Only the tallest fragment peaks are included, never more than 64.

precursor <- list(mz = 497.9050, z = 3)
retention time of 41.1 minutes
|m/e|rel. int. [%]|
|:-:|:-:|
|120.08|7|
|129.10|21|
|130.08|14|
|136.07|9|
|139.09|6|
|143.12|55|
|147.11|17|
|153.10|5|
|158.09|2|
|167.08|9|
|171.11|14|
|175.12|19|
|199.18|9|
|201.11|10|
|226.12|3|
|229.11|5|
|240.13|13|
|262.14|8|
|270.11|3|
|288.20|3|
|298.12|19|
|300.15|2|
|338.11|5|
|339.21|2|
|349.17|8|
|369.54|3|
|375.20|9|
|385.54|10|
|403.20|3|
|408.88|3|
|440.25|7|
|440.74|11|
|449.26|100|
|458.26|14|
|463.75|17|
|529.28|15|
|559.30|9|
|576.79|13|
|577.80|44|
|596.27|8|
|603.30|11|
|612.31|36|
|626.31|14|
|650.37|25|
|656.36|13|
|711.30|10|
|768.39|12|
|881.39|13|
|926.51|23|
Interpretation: GIS(+79.97)PMNRPPLSDK, probability 0.99
Mods: phosphorylation on S3 | Explained intensity: 46% | Backbone bonds with an ion: 8 of 12 | Order taken from the database: G1-I2, N6-R7, P8-L10
Explained peaks:
y1-H2O: 129.10
y1-NH3: 130.08
a2: 143.12
y1: 147.11
b2-H2O: 153.10
b2: 171.11
b3-H3PO4: 240.13
y2: 262.14
b3: 338.11
y3: 349.17
y10³⁺: 385.54
y8²⁺: 463.75
y9²⁺: 529.28
y10²⁺: 577.80
y11-H3PO4²⁺: 612.31
y6: 656.36
y8: 926.51

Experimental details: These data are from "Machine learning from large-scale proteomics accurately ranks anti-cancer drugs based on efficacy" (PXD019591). Species: Homo sapiens. Experimental condition: material: cancer cell line. The protease here was trypsin. Run on Q Exactive Plus.